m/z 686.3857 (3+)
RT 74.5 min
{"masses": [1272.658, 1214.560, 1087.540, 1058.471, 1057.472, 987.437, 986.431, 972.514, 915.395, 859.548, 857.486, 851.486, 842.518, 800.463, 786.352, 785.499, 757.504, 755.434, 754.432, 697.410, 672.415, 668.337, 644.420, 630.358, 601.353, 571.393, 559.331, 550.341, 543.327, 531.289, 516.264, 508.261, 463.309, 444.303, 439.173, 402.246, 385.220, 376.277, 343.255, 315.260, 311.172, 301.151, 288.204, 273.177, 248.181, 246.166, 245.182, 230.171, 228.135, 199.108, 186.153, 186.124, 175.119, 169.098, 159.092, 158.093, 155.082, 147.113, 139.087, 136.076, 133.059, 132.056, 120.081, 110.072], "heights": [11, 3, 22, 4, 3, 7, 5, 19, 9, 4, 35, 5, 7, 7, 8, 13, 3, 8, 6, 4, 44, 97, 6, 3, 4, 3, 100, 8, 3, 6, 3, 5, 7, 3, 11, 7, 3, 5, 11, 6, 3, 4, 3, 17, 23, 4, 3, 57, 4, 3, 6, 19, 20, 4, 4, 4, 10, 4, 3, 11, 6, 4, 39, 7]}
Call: ITDIIGK[TMT6plex]DDGLGVENLR, 0.99
Mods: a TMT 6/10/11-plex tag on K7
Monoisotopic mass: 2056.1367 Da
Error: -0.7 ppm
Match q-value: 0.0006
From protein: Acetyl-CoA carboxylase, isoform A (Acc, A1Z784)
Location: 1913-1929
Organism: Drosophila melanogaster
Precursor neutral mass: 2056.135 Da
Order taken from the database: I1-K7, L11-G12
Peak annotations: 175.12 (y1), 288.20 (y2), 402.25 (y3), 531.29 (y4), 630.36 (y5), 800.46 (y7), 857.49 (y8), 972.51 (y9), 1087.54 (y10), 543.33 (b8^2), 158.09 (y1-NH3), 385.22 (y3-NH3), 230.17 (whole tag)

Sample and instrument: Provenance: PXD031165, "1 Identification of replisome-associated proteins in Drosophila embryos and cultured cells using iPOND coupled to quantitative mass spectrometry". Organism of origin: Drosophila melanogaster. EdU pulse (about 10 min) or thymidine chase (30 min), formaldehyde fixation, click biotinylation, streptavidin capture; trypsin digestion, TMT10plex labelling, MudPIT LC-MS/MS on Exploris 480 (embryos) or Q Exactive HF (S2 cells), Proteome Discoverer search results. Sample conditions: extract: iPOND streptavidin pull-down of EdU-labelled nascent chromatin; multiplexed conditions: EdU pulse and thymidine chase replicates. Digestion was done with trypsin. Fragment ions were generated by HCD.